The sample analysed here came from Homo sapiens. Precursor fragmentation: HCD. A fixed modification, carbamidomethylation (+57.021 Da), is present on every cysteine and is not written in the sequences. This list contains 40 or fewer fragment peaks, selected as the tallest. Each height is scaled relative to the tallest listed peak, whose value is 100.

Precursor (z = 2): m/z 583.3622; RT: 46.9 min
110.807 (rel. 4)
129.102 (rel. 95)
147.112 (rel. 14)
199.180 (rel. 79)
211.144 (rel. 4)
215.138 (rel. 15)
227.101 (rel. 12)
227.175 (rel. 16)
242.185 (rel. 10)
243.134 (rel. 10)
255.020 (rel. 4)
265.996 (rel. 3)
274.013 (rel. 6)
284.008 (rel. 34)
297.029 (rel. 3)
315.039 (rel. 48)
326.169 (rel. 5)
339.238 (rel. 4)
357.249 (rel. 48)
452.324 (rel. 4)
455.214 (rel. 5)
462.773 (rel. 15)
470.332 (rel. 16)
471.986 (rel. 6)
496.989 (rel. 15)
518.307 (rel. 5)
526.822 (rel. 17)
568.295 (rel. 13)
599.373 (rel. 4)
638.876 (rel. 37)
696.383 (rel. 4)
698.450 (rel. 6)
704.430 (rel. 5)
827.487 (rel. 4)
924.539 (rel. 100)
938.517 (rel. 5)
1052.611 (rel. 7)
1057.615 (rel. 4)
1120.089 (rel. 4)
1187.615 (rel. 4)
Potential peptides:
  IKPEVELPLK, probability 0.99
Modifications: none
Calculated mass: 1164.7118 Da
Matched intensity: 53%
Bond coverage: 8 of 9
Residues whose order the peaks leave open: P8-L9
Fragment ions: 129.102 is y1-H2O; 147.112 is y1; 242.185 is b2; 326.169 is PEV internal; 339.238 is b3; 357.249 is y3; 452.324 is y4-H2O; 455.214 is PEVE internal; 462.773 is y8++; 470.332 is y4; 518.307 is y9-NH3++; 526.822 is y9++; 568.295 is PEVEL internal; 599.373 is y5; 696.383 is b6; 698.450 is y6; 827.487 is y7; 924.539 is y8